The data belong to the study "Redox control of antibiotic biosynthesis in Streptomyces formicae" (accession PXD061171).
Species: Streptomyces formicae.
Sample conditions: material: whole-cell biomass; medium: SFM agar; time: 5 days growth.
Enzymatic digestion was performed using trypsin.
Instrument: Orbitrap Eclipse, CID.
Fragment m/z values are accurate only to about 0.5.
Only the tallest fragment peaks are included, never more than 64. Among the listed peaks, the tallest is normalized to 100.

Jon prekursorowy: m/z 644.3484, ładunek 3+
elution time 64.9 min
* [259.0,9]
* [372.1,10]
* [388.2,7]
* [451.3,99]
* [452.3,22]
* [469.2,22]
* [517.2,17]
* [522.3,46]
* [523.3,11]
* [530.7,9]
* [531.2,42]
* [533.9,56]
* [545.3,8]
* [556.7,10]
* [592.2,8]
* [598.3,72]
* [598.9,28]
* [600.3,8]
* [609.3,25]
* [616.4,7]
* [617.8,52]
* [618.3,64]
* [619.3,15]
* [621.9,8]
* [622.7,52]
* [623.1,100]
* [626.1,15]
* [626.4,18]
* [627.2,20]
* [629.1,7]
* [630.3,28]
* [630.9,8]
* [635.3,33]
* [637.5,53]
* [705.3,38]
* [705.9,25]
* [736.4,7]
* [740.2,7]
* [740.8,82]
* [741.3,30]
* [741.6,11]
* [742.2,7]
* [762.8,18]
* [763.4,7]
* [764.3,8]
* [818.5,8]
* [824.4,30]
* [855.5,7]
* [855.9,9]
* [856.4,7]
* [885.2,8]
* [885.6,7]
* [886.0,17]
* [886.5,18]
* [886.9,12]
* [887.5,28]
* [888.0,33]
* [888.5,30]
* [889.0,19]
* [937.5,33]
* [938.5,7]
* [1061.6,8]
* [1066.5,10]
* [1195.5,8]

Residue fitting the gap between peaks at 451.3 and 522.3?
Observed difference: 71.0. Matching residue: alanine (A). Residue mass: 71.0.

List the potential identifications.
(tmtpro)-M(ox)TGDVIEEVDAK(tmtpro) [99%]

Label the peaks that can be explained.
y1 (451.3), y2 (522.3), y3 (637.5), y4 (736.4), b5 (824.4), b6 (937.5), b6^2+ (469.2), b7 (1066.5), b7^2+ (533.9), b8 (1195.5), b8^2+ (598.3), b10^2+ (705.3), b11^2+ (741.3), y7-18^2+ (545.3), b3-18 (592.2), y2 M+1 (523.3), b6 M+1 (938.5)

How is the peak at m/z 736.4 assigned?
m/z 736.4 = y4; the last 4 residues (VDAK), charge 1+.

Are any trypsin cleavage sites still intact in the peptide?
Zero.

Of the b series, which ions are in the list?
b5, b6, b7, b8, b10 and b11.

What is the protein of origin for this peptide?
Vitamin B12-dependent ribonucleotide reductase (J4032_09160, A0ABY3WGI1), residues 316 to 327; the same sequence is also encoded elsewhere (other genes: 1).